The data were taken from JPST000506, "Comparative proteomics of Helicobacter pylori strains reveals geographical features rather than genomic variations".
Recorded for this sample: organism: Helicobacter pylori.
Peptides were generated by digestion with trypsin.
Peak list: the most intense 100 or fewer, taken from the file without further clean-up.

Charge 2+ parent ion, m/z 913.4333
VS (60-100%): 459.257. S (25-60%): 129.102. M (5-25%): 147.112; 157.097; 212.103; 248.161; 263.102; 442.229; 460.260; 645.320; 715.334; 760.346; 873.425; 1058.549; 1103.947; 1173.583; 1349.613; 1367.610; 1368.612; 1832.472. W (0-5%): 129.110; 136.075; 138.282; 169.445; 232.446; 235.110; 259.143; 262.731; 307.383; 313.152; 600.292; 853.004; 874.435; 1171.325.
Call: GVFDSFDGKIDADPNTK, probability 99%
Modified residues: none
Bond coverage: 9 of 16
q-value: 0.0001
Fragment assignments:
147.112  y1 +K
248.161  y2 +T
459.257  y4 +PN
645.320  y6 +AD
760.346  y7 +D
873.425  y8 +I
1058.549  y10 +GK
1173.583  y11 +D
157.097  b2 +GV
1367.610  b13
442.229  y4-NH3
129.102  a2
212.103  internal PN
235.110  internal SF
263.102  internal FD
313.152  internal PNT
460.260  y4 isotope
874.435  y8 isotope
1368.612  b13 isotope